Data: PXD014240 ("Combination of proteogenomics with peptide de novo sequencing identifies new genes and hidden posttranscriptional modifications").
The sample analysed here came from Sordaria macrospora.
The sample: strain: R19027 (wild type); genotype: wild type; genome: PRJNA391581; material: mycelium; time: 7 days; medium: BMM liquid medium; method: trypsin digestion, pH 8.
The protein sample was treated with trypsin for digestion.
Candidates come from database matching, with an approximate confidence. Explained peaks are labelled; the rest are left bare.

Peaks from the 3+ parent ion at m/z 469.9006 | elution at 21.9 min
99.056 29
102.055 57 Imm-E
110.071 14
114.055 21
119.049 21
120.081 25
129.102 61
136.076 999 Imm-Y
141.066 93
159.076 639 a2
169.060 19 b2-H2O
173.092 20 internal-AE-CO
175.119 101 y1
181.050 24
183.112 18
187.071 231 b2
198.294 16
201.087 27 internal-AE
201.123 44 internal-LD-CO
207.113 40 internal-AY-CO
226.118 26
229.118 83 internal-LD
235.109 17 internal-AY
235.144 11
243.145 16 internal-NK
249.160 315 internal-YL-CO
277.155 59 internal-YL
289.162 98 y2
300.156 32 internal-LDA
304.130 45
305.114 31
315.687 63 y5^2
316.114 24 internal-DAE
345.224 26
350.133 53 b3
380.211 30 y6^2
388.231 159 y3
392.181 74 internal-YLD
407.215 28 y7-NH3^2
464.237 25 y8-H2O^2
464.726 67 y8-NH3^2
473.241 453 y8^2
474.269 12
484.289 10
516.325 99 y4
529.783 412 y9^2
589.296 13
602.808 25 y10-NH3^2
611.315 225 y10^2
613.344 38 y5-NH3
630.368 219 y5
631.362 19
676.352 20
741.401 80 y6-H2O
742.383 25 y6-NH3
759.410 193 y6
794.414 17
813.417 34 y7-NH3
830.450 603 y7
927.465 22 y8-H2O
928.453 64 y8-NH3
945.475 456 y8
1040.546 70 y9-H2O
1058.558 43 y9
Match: DAYLDAENKVNR, 0.99
Monoisotopic mass: 1406.6790 Da
Explained intensity: 92%
Protein: Septin-type G domain-containing protein (SMACR_00919, A0A8S8ZRU6)
Location: 174-185
Organism: Sordaria macrospora
Specificity: one end was not made by the enzyme
Order not fixed by the main ion series: D1-A2